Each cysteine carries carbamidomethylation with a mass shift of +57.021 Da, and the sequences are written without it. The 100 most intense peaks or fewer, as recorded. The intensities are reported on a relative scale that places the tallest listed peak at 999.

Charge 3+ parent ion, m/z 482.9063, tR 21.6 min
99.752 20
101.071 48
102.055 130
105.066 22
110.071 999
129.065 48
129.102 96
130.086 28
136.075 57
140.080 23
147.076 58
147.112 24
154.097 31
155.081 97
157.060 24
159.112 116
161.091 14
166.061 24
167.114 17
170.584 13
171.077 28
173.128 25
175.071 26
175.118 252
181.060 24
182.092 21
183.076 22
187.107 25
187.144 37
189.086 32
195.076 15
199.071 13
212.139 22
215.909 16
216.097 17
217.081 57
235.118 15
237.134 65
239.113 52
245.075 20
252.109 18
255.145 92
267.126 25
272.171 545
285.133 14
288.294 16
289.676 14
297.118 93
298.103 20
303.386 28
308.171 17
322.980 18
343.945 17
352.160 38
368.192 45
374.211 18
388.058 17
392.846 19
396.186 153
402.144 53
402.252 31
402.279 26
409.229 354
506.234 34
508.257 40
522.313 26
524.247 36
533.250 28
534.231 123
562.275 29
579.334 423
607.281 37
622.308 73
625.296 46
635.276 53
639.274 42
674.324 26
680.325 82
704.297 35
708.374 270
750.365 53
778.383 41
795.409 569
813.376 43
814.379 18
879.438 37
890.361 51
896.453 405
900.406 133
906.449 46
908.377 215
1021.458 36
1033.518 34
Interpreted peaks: 175.118 y1; 272.171 y2; 409.229 y3; 522.313 y4; 579.334 y5; 708.374 y6; 795.409 y7; 896.453 y8; 1033.518 y9; 255.145 y2-NH3; 778.383 y7-NH3; 508.257 y9-H2O 2+; 182.092 b2-H2O; 183.076 b2-NH3; 297.118 b3-H2O; 298.103 b3-NH3; 396.186 b4-H2O; 533.250 b5-H2O; 534.231 b5-NH3; 267.126 b5-H2O 2+; 635.276 b6-NH3; 908.377 b9-NH3; 1021.458 b10-NH3; 101.071 a1; 161.091 int TS-CO; 171.077 int TS-H2O; 189.086 int TS; 199.071 int SE-H2O; 217.081 int SE; 235.118 int HP; 237.134 int VH; 239.113 int HT; 308.171 int GLH; 352.160 int DVH; 102.055 imm(E); 110.071 imm(H)
Likeliest peptide: QADVHTSEGLHPR
Confidence: 0.99
Alternative assignments: none close
Mods: none
Theoretical neutral mass: 1445.7011 Da
Precursor mass error: -2.8 ppm
Bonds covered: 9 of 12
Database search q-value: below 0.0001
Taxon: Schistosoma mansoni

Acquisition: Origin (species): Schistosoma mansoni. The peptides result from digestion with trypsin. Spectra from Q Exactive HF.